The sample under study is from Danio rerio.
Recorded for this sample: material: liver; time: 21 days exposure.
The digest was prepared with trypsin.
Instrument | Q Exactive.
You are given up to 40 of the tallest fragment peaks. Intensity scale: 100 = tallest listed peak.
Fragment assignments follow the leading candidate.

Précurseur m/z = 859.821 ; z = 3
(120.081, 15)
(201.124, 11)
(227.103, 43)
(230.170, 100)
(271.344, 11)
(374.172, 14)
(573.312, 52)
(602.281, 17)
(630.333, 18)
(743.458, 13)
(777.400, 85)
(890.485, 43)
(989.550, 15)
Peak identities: intact tag = 230.170; b5 = 777.400; b3 = 573.312; b6 = 890.485; internal PE = 227.103; b4 = 630.333; internal PEFID = 602.281; b7 = 989.550; Imm-F = 120.081; internal PEF = 374.172; internal SL = 201.124
Best match: (tmt)-DLDGFLVGGASLK(tmt)PEFIDII
Estimated probability: 0.90
Matched intensity: 95%
Precursor neutral mass: 2576.441 Da
Specificity: one end was not made by the enzyme